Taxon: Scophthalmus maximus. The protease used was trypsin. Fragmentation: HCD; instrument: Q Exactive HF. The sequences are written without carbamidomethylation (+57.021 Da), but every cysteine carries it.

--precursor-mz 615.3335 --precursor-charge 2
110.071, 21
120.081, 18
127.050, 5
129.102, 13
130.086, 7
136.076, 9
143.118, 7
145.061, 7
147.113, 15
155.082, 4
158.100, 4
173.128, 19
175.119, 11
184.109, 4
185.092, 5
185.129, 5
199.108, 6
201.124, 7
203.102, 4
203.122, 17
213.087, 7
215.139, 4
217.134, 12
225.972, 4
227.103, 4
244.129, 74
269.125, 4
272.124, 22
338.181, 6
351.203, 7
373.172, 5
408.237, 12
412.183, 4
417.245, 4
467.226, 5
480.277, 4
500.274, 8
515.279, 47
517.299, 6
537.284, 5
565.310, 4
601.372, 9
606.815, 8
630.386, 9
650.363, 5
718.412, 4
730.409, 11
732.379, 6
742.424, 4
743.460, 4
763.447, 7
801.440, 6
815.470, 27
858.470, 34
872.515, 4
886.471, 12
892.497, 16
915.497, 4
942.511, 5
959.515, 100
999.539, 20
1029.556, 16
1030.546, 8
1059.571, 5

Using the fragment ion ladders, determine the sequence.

Charge 2+ and m/z 615.3335 put the neutral mass of the precursor at 1228.652 Da.

y series from the C-terminal end, starting value H2O + H+ (19.018):
y1 147.113: +128.095 = K
y3 351.203: +204.090 = a gap that could be F + G
y4 537.284: +186.081 = W
y5 650.363: +113.079 = L/I
y6 763.447: +113.084 = L/I
y7 892.497: +129.050 = E
y8 1029.556: +137.059 = H
MH+ - last y ion: 200.10 = a gap that could be L/I + S, or T + V

b ions read from the N-terminal end; the starting point is a proton (1.007):
b2 201.124: +200.117 = a gap that could be L/I + S, or T + V
b3 338.181: +137.057 = H
b4 467.226: +129.045 = E

Partial sequence: {200.117}HELLW{204.090}K. I and L are not distinguished.

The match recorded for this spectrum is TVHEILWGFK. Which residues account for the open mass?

TV accounts for the 200.117 gap (calc. 200.116).
GF accounts for the 204.090 gap (calc. 204.090).
Its calculated mass is 1228.660 Da, and the precursor gives 1228.652.

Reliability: high
Peak identities: 515.279 (y8++), 110.071 (immonium H), 173.128 (a2), 120.081 (immonium F), 892.497 (y7), 1029.556 (y8), 147.113 (y1), 129.102 (y1-H2O), 606.815 (parent-NH3++), 763.447 (y6), 201.124 (b2), 351.203 (y3), 130.086 (y1-NH3), 338.181 (b3), 467.226 (b4), 537.284 (y4), 650.363 (y5)